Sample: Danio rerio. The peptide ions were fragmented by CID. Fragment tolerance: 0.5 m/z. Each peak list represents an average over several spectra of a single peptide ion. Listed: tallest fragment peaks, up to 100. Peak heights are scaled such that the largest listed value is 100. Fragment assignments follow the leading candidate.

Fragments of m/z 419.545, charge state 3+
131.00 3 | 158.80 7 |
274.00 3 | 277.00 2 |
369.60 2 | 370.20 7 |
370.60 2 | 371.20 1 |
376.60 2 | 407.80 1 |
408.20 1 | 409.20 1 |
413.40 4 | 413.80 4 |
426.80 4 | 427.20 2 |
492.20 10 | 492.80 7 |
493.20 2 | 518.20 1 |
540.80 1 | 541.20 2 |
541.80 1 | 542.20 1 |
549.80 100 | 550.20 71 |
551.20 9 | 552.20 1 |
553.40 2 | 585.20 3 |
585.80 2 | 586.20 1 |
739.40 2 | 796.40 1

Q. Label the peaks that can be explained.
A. y5 at 739.40 | y5++ at 370.20 | y6++ at 426.80 | y7++ at 492.20 | y8++ at 549.80 | y9++ at 585.20 | b3 at 274.00 | b5 at 518.20 | a2 at 131.00 | precursor-H2O+++ at 413.80

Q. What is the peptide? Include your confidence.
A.
1. SADMLWHIQR | 99%

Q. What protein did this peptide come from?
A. L-lactate dehydrogenase B-B chain (ldhbb, Q6DGK2), residues 320 to 329.

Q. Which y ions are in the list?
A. y5, y6, y7, y8 and y9.

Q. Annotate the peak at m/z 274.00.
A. The annotation at m/z 274.00 is b3, which stands for the first 3 residues (SAD), charge 1+.

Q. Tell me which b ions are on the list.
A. b3 and b5.